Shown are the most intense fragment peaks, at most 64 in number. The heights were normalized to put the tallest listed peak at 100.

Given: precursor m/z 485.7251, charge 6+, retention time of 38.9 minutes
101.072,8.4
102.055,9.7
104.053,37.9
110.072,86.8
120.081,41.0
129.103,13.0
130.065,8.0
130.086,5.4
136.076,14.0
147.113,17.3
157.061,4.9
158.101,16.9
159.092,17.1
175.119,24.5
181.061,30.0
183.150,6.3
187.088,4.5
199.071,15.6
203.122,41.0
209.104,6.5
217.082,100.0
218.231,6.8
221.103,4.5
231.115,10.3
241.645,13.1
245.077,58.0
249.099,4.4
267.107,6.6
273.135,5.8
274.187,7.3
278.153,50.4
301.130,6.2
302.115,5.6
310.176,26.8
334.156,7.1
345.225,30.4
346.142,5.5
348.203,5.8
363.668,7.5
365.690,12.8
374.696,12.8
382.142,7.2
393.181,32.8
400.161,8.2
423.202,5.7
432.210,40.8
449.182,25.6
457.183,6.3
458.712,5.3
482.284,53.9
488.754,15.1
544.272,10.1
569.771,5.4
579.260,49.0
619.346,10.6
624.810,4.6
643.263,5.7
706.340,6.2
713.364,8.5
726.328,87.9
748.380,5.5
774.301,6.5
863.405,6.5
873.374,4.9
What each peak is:
- 101.072: imm(Q)
- 102.055: imm(E)
- 104.053: imm(M)
- 110.072: imm(H)
- 120.081: imm(F)
- 136.076: imm(Y)
- 159.092: imm(W)
- 175.119: y1
- 203.122: a2
- 209.104: internal HA
- 217.082: internal DE-28
- 231.115: b2
- 241.645: y4(2+)
- 245.077: internal DE
- 249.099: internal EH-18
- 267.107: internal EH
- 273.135: internal HY-28
- 274.187: y2
- 301.130: internal HY
- 310.176: y5(2+)
- 345.225: y3
- 346.142: b3
- 348.203: internal PLH
- 365.690: y6-18(2+)
- 374.696: y6(2+)
- 400.161: internal DFH
- 423.202: y7-18(2+)
- 432.210: y7(2+)
- 457.183: internal DFHG
- 482.284: y4
- 488.754: y8(2+)
- 544.272: y9-17(2+)
- 619.346: y5
- 624.810: y11(2+)
- 706.340: y12(2+)
- 748.380: y6
- 863.405: y7
- 873.374: b7
Interpretation: MVDFHGWMM(ox)PLHYGSQIDEHHAVR, 0.35 / MVDFHGWMM(ox)PLHYGSQLDEHHAVR, 0.35 / MVDFHGWM(ox)MPLHYGSQIDEHHAVR, 0.30
Precursor neutral mass: 2908.307 Da

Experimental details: Digestion protease: trypsin. The mass spectrometer used for acquisition was Q Exactive.